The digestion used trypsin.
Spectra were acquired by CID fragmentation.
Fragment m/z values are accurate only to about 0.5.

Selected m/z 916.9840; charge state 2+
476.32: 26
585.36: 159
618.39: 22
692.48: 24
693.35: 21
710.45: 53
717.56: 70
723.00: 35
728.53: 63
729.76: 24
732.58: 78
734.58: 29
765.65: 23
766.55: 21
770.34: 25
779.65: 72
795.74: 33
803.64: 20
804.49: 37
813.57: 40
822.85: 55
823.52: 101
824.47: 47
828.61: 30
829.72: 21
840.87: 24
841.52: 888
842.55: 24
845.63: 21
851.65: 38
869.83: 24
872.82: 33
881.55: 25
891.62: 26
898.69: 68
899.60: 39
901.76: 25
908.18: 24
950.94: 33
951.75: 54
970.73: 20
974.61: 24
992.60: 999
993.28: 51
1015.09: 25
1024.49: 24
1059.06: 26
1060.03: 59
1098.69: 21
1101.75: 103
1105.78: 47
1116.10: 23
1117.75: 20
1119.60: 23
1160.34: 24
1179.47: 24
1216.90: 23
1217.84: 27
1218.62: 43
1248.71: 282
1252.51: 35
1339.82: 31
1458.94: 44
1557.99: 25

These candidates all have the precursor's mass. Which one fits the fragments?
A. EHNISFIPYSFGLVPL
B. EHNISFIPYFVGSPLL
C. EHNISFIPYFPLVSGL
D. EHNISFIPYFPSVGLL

C
Matched b and y ions by option: 9 for A, 11 for B, 15 for C and 12 for D.

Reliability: firm, 99%
Identified fragments:
585.36,y6
732.58,y7 +F
992.60,y9 +PY
1105.78,y10 +I
1339.82,y12 +SF
728.53,b6
841.52,b7 +I
1101.75,b9 +PY
1248.71,b10 +F
1458.94,b12 +PL
1557.99,b13 +V
974.61,y9-H2O
476.32,b4-H2O
710.45,b6-H2O
823.52,b7-H2O
813.57,a7
842.55,b7 M+1